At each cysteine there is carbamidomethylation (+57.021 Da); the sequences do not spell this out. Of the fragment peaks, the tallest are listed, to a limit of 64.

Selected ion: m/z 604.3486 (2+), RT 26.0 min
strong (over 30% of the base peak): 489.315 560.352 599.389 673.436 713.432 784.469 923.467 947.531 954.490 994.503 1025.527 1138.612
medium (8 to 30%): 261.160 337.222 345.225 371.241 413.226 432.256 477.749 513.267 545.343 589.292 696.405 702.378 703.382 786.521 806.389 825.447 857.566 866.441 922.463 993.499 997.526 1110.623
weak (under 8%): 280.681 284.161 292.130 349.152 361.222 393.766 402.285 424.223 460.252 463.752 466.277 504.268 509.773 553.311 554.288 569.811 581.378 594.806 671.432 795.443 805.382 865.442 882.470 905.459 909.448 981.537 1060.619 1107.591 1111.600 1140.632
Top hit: FIYANPTLLR 90%
Mods: none
Chemical formula: C58H90N14O14
Error: +5.4 ppm
Matched intensity: 24%
Bonds covered: 5 of 9
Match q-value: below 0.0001
Peaks accounted for: 599.389 (y5), 713.432 (y6), 784.469 (y7), 947.531 (y8), 1060.619 (y9), 261.160 (b2), 424.223 (b3), 581.378 (y5-H2O), 696.405 (y6-NH3), 349.152 (internal YAN)
Probable second peptide in the scan: TLRPLDEEAILASVRK (3+, m/z 604.35): 371.241 (b3), 402.285 (y3), 489.315 (y4), 560.352 (y5), 673.436 (y6), 786.521 (y7), 825.447 (b7), 954.490 (b8), 1025.527 (b9), 1138.612 (b10)

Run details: Species sampled: Myxococcus xanthus. The peptides result from digestion with trypsin. Note that the data were acquired on Orbitrap Exploris 480 with HCD fragmentation.